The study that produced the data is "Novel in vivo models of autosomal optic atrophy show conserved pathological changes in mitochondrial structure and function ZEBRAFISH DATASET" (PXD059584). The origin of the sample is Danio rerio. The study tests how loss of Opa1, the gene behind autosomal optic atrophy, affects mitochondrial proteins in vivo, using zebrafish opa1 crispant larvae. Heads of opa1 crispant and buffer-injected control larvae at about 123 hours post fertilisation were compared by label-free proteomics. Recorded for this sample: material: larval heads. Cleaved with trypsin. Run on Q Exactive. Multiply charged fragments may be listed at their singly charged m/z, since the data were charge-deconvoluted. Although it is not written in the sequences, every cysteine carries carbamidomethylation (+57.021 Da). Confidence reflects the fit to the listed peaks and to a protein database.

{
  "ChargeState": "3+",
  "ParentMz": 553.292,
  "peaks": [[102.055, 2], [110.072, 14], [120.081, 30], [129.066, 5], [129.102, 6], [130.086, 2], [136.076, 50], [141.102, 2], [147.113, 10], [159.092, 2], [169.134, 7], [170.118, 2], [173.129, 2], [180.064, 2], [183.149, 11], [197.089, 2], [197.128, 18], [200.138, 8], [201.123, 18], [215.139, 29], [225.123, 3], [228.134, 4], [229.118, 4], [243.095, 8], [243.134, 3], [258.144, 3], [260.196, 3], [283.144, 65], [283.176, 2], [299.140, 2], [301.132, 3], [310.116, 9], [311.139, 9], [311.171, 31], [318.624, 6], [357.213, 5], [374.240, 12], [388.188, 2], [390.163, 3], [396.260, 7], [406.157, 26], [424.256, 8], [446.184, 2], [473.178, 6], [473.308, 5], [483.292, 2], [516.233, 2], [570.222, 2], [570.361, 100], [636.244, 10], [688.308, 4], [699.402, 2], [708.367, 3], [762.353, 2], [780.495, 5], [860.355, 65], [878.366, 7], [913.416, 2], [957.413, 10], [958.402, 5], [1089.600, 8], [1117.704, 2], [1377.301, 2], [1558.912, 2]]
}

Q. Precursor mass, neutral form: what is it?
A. The value is 1656.854 Da, the product of (m/z − 1.00728) and 3.

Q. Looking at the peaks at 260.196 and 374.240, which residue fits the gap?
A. For a gap of 114.044, the match is asparagine (N), with residue mass 114.043.

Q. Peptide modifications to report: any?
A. No, none.

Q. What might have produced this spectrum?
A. EIYYHGDPIPVNIK
Conf.: 0.99

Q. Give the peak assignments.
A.
ion	m/z
y1	147.11
y2	260.20
y3	374.24
y4	473.31
y5	570.36
y7	780.50
y10	1089.60
y12++	708.37
b2	243.13
b7	878.37
y1-H2O	129.10
y1-NH3	130.09
y3-NH3	357.21
b2-H2O	225.12
b3-H2O	388.19
b5-H2O	688.31
b7-H2O	860.36
b8-H2O	957.41
a1	102.06
a2	215.14
internal-PV-CO	169.13
internal-PV	197.13
internal-NI-CO	200.14
internal-NI	228.13
internal-YH	301.13
internal-HGD	310.12
internal-PVN	311.17
internal-IPVN	424.26
internal-YHGD	473.18
imm. H	110.07
imm. Y	136.08

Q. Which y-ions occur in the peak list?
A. y1, y2, y3, y4, y5, y7, y10 and y12.